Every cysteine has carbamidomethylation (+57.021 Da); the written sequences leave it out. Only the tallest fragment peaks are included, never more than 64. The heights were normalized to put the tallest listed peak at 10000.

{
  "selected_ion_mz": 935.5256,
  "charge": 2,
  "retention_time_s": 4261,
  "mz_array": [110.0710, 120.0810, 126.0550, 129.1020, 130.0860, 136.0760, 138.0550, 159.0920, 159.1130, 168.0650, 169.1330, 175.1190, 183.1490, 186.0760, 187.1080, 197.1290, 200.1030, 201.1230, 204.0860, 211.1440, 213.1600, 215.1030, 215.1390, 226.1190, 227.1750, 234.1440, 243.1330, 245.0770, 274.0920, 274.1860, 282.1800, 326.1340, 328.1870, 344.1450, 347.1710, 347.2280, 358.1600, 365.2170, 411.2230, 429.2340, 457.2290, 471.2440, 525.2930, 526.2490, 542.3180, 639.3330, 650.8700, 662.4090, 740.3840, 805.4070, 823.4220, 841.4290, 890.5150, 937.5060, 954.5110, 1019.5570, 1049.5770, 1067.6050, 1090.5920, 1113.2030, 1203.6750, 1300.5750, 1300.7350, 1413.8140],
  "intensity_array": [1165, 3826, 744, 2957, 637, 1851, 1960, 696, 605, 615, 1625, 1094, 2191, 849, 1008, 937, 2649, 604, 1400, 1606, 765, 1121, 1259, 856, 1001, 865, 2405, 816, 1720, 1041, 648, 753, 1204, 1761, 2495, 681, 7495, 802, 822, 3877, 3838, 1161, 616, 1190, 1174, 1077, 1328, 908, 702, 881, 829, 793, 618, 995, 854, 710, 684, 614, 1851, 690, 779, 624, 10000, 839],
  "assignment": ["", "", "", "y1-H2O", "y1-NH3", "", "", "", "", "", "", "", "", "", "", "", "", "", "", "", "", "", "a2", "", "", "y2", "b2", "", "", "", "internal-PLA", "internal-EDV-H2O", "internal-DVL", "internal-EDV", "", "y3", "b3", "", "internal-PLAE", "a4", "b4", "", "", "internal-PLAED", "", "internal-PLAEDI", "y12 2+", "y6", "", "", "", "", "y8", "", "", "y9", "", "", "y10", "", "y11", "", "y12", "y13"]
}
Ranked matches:
1) LEDVLPLAEDITTILSK [99%]
Formula: C84H144N18O29 | Error: +1.1 ppm | Bonds covered: 11 of 16 | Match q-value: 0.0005 | Protein match: Vitamin D-binding protein (GC, Q3MHN5) | Protein's organism: Bos taurus | Measured neutral mass: 1869.037 Da | Cleavage: one end was not made by the enzyme | Stretches of unproven order: L1-E2, D10-I11, T12-I14, S16-K17

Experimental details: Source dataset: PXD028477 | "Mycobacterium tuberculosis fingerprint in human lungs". The study covers Homo sapiens and Mycobacterium tuberculosis H37Rv. The sample: material: exhaled breath condensate; extract: total protein, trypsin digest. The protein sample was treated with trypsin for digestion. Instrument used: Q Exactive HF-X.